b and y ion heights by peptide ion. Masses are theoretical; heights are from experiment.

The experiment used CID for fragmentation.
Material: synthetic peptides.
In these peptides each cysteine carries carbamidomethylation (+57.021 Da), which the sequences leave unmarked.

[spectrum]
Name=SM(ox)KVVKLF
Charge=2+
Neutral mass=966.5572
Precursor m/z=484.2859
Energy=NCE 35
#mass | norm. int. | ion
166.086 | 15 | y1
235.075 | 20 | b2
279.170 | 30 | y2
345.204 | 6 | b6++
363.170 | 10 | b3
367.252 | 11 | y6++
401.746 | 100 | b7++
407.265 | 22 | y3
440.770 | 14 | y7++
462.238 | 26 | b4
506.334 | 21 | y4
561.307 | 28 | b5
605.402 | 24 | y5
689.401 | 23 | b6
733.497 | 40 | y6
802.486 | 16 | b7

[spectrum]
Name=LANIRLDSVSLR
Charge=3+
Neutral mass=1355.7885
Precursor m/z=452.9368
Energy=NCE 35
#mass | norm. int. | ion
185.128 | 10 | b2
284.682 | 2 | b5++
299.171 | 2 | b3
375.235 | 9 | y3
398.737 | 6 | b7++
412.255 | 2 | b4
442.253 | 5 | b8++
473.277 | 8 | y8++
474.303 | 3 | y4
529.819 | 13 | y9++
561.336 | 6 | y5
568.357 | 1 | b5
586.841 | 100 | y10++
622.359 | 41 | y11++
676.362 | 2 | y6

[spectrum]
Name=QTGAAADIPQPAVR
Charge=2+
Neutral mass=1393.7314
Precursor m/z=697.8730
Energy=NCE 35
#mass | norm. int. | ion
230.114 | 2 | b2
274.187 | 1 | y2
345.224 | 1 | y3
358.172 | 4 | b4
429.209 | 3 | b5
442.277 | 22 | y4
448.253 | 1 | y8++
483.772 | 11 | y9++
500.246 | 5 | b6
519.291 | 3 | y10++
570.336 | 6 | y5
583.320 | 4 | y12++
615.273 | 9 | b7
667.389 | 100 | y6
728.357 | 18 | b8
780.473 | 21 | y7
825.410 | 2 | b9
895.500 | 26 | y8
953.469 | 10 | b10
966.537 | 20 | y9
1037.574 | 14 | y10
1050.521 | 1 | b11
1108.611 | 1 | y11
1121.559 | 1 | b12
1165.632 | 6 | y12
1220.627 | 3 | b13

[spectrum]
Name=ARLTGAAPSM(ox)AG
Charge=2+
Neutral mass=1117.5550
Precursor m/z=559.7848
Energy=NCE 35
#mass | norm. int. | ion
294.112 | 2 | y3
341.230 | 1 | b3
381.144 | 2 | y4
442.277 | 6 | b4
478.197 | 100 | y5
486.750 | 23 | b10++
499.299 | 2 | b5
522.269 | 65 | b11++
524.266 | 1 | y11++
549.234 | 13 | y6
570.336 | 18 | b6
641.373 | 84 | b7
677.292 | 4 | y8
738.426 | 2 | b8
778.340 | 2 | y9
825.458 | 3 | b9
891.424 | 2 | y10
972.493 | 5 | b10

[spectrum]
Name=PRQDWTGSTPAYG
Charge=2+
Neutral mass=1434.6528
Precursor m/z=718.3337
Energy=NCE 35
#mass | norm. int. | ion
239.103 | 10 | y2
254.161 | 2 | b2
310.140 | 2 | y3
382.220 | 3 | b3
407.193 | 53 | y4
421.201 | 1 | b7++
497.247 | 20 | b4
508.240 | 13 | y5
515.241 | 8 | b9++
563.767 | 5 | b10++
595.272 | 6 | y6
599.286 | 38 | b11++
652.294 | 6 | y7
669.807 | 5 | y12++
680.818 | 100 | b12++
683.326 | 20 | b5
753.341 | 9 | y8
784.374 | 15 | b6
841.395 | 9 | b7
928.427 | 14 | b8
939.421 | 9 | y9
1029.475 | 81 | b9
1182.506 | 1 | y11
1197.565 | 11 | b11

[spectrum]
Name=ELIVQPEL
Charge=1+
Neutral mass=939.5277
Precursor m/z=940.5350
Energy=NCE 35
#mass | norm. int. | ion
356.218 | 21 | b3
358.197 | 35 | y3
455.286 | 17 | b4
486.256 | 20 | y4
583.345 | 100 | b5
585.324 | 11 | y5
680.398 | 4 | b6
698.408 | 4 | y6
809.440 | 18 | b7

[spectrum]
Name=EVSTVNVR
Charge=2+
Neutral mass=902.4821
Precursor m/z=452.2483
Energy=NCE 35
#mass | norm. int. | ion
175.119 | 22 | y1
229.118 | 9 | b2
274.187 | 15 | y2
294.677 | 2 | y5++
316.150 | 2 | b3
338.193 | 29 | y6++
387.727 | 2 | y7++
388.230 | 100 | y3
417.198 | 3 | b4
487.299 | 42 | y4
516.266 | 3 | b5
588.346 | 12 | y5
675.378 | 36 | y6
729.378 | 3 | b7
774.447 | 2 | y7

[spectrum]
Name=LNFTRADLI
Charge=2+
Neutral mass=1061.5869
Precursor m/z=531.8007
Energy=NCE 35
#mass | norm. int. | ion
228.134 | 22 | b2
245.186 | 15 | y2
316.679 | 2 | b5++
352.198 | 2 | b6++
360.213 | 2 | y3
375.203 | 12 | b3
409.711 | 10 | b7++
418.237 | 10 | y7++
431.250 | 5 | y4
466.253 | 100 | b8++
475.259 | 35 | y8++
476.250 | 16 | b4
587.351 | 6 | y5
632.352 | 9 | b5
688.399 | 21 | y6
703.389 | 7 | b6
818.416 | 36 | b7
835.467 | 53 | y7
931.500 | 36 | b8
949.510 | 6 | y8

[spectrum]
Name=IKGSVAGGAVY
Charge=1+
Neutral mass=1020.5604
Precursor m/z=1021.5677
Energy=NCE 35
#mass | norm. int. | ion
485.308 | 4 | b5
537.267 | 1 | y6
556.345 | 7 | b6
613.367 | 5 | b7
670.388 | 6 | b8
723.367 | 6 | y8
741.425 | 32 | b9
780.389 | 3 | y9
840.494 | 100 | b10
908.484 | 2 | y10

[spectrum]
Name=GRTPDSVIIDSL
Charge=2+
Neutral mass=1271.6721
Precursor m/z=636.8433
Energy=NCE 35
#mass | norm. int. | ion
214.130 | 1 | b2
219.134 | 14 | y2
315.178 | 2 | b3
334.161 | 18 | y3
412.230 | 2 | b4
413.725 | 19 | b8++
447.245 | 27 | y4
470.267 | 17 | b9++
527.257 | 27 | b5
560.329 | 34 | y5
571.296 | 69 | b11++
608.333 | 7 | y11++
614.289 | 19 | b6
659.397 | 3 | y6
713.358 | 56 | b7
746.429 | 4 | y7
826.442 | 96 | b8
939.526 | 100 | b9
958.509 | 5 | y9
1054.553 | 36 | b10
1059.557 | 3 | y10
1141.585 | 5 | b11

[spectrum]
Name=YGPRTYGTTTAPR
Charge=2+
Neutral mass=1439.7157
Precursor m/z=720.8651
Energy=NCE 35
#mass | norm. int. | ion
272.172 | 15 | y2
323.680 | 1 | y6++
343.209 | 12 | y3
444.257 | 9 | y4
448.717 | 3 | b8++
474.246 | 16 | b4
545.304 | 18 | y5
549.764 | 2 | b10++
562.296 | 3 | y10++
575.294 | 7 | b5
585.283 | 2 | b11++
610.823 | 18 | y11++
633.809 | 3 | b12++
639.333 | 12 | y12++
646.352 | 11 | y6
703.373 | 100 | y7
738.357 | 5 | b6
795.378 | 6 | b7
866.437 | 49 | y8
896.426 | 6 | b8
967.484 | 73 | y9
997.474 | 6 | b9
1098.521 | 17 | b10
1123.585 | 1 | y10
1169.559 | 81 | b11
1266.611 | 10 | b12

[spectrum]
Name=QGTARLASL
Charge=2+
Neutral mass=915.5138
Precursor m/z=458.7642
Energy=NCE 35
#mass | norm. int. | ion
132.102 | 5 | y1
186.087 | 5 | b2
219.134 | 100 | y2
287.135 | 3 | b3
290.171 | 12 | y3
349.701 | 8 | b7++
358.172 | 1 | b4
366.224 | 5 | y7++
393.217 | 27 | b8++
403.255 | 12 | y4
514.273 | 4 | b5
559.356 | 12 | y5
627.357 | 4 | b6
630.393 | 10 | y6
698.394 | 28 | b7
731.441 | 10 | y7
785.426 | 5 | b8
788.462 | 4 | y8

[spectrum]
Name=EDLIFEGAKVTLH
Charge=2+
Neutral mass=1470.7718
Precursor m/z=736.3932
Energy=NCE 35
#mass | norm. int. | ion
245.077 | 6 | b2
269.161 | 5 | y2
334.708 | 4 | y6++
358.161 | 22 | b3
363.219 | 1 | y7++
370.208 | 10 | y3
427.740 | 4 | y8++
469.277 | 17 | y4
471.245 | 9 | b4
501.274 | 23 | y9++
502.258 | 5 | b9++
551.793 | 4 | b10++
557.816 | 36 | y10++
597.372 | 18 | y5
602.316 | 8 | b11++
614.358 | 47 | y11++
618.313 | 12 | b5
658.858 | 19 | b12++
668.409 | 19 | y6
671.872 | 21 | y12++
725.430 | 35 | y7
747.356 | 8 | b6
804.377 | 4 | b7
854.473 | 36 | y8
875.415 | 13 | b8
1001.541 | 100 | y9
1003.509 | 9 | b9
1102.578 | 12 | b10
1114.625 | 8 | y10
1203.626 | 14 | b11
1316.710 | 42 | b12

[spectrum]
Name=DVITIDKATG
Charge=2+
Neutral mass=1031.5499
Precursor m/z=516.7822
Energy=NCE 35
#mass | norm. int. | ion
177.087 | 11 | y2
215.103 | 29 | b2
248.124 | 2 | y3
328.187 | 25 | b3
376.219 | 4 | y4
409.735 | 31 | y8++
429.234 | 20 | b4
459.269 | 2 | y9++
479.266 | 100 | b9++
491.246 | 31 | y5
542.318 | 8 | b5
604.330 | 25 | y6
657.345 | 4 | b6
705.378 | 69 | y7
785.440 | 3 | b7
818.462 | 37 | y8
856.477 | 42 | b8